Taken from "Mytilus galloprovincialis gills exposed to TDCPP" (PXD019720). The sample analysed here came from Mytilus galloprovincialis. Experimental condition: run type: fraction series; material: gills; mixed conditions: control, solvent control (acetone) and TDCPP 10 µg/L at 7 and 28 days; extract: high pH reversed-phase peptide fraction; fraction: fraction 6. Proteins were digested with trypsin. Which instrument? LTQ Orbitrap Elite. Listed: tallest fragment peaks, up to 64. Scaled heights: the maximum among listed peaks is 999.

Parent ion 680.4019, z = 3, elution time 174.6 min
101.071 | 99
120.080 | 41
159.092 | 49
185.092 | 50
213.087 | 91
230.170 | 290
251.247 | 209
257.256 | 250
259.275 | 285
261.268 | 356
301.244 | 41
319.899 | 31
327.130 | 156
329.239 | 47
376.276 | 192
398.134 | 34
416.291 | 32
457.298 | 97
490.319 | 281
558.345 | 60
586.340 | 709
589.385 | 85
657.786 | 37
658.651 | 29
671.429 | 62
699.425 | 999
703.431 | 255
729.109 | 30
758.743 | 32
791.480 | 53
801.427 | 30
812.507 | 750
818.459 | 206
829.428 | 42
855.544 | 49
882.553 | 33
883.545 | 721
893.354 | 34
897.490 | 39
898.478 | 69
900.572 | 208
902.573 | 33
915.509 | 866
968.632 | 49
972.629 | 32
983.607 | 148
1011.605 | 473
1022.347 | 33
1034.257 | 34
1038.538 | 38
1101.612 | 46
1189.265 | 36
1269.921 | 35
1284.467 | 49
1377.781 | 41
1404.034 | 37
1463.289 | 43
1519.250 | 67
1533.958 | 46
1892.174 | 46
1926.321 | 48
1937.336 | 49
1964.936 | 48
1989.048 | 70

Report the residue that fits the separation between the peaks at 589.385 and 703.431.
Gap 114.046: asparagine (N), residue mass 114.043.

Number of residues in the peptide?
Number of residues: 14.

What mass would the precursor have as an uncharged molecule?
2038.184 Da, from (m/z − 1.00728) × 3.

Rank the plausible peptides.
[+229.1629]-VQELLAQIPDNVNK[+229.1629]
Reliability: 0.99
Alternatives: none close

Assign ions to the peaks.
101.071: Imm-Q, 185.092: internal-PD-CO, 213.087: internal-PD, 230.170: intact tag, 301.244: a_1+, 327.130: internal-PDN, 329.239: b_1+, 376.276: y_1+, 457.298: b_2+, 490.319: y_2+, 558.345: a_3+, 586.340: b_3+, 589.385: y_3+, 671.429: a_4+, 699.425: b_4+, 703.431: y_4+, 801.427: y_5-NH3+, 812.507: b_5+, 818.459: y_5+, 883.545: b_6+, 898.478: y_6-NH3+, 915.509: y_6+, 983.607: a_7+, 1011.605: b_7+

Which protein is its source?
Nesprin-1 (MGAL_10B088968, A0A8B6F2T3), residues 1388 to 1401.

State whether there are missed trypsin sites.
None present.